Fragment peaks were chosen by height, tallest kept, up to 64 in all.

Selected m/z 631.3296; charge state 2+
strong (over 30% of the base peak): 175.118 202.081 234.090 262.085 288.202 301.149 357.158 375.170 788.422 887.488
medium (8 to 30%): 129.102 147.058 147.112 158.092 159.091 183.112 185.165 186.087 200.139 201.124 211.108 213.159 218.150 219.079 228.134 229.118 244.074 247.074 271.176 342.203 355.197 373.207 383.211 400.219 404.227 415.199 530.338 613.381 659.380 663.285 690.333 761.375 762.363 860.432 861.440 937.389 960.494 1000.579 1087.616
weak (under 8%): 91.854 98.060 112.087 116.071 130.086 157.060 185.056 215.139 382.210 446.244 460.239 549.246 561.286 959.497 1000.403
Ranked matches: {"(carb)-MSLVEEGAVKR": "medium, 70%"}
Neutral mass: 1260.645 Da
Annotation:
imm(R-NH3)	112.087
a_1	147.058
y_1-NH3	158.092
y_1	175.118
internal-SL-H2O	183.112
internal-LV-CO	185.165
internal-SL	201.124
internal-VE-H2O	211.108
internal-LV	213.159
internal-GAV	228.134
internal-VE	229.118
a_2	234.090
b_2-H2O	244.074
b_2	262.085
internal-LVE	342.203
b_3-H2O	357.158
b_3	375.170
y_5	530.338
y_6	659.380
y_7	788.422
y_8	887.488
y_9	1000.579
y_10	1087.616

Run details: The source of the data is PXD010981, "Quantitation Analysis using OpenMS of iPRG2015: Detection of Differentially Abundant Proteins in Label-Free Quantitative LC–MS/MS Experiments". Origin (species): Saccharomyces cerevisiae. Benchmark study testing how statistical analysis affects the detection of differentially abundant proteins in label-free LC-MS/MS. Four samples with a constant yeast tryptic digest background were spiked with six proteins at different known amounts, and each sample was analysed in three acquisitions. This project holds the OpenMS analysis exported to mzTab. The digesting enzyme was trypsin. Measured on Q Exactive (HCD).